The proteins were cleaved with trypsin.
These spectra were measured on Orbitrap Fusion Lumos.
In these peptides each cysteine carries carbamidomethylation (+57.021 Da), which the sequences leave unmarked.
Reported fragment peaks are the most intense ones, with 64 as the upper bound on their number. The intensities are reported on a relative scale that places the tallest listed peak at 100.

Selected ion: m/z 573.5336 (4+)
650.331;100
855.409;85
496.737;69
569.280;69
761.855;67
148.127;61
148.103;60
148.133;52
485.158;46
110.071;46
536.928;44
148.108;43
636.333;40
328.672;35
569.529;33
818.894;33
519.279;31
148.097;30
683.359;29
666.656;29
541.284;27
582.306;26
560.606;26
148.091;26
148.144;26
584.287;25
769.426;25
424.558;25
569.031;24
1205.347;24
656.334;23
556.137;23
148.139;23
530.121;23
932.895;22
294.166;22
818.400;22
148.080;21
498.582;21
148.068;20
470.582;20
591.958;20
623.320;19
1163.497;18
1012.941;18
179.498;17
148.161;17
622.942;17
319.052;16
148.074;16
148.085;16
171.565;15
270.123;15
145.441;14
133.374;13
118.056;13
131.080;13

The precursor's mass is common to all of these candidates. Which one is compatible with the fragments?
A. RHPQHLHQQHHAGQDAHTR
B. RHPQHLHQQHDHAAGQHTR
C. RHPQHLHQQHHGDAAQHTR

C. b and y ions with a match: 12 for A, 13 for B and 18 for C.

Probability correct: 99%
Peak annotations: 541.284 = y4, 683.359 = y6, 855.409 = y8, 496.737 = y9++, 761.855 = y13++, 818.400 = y14++, 666.656 = y17+++, 294.166 = b2, 131.080 = b3+++, 519.279 = b4, 656.334 = b5, 328.672 = b5++, 769.426 = b6, 650.331 = b10++, 498.582 = b12+++, 536.928 = b13+++, 560.606 = b14+++, 584.287 = b15+++, 569.031 = precursor-H2O++++, 569.280 = precursor-NH3++++, 110.071 = H immonium, 569.529 = precursor-NH3++++ iso1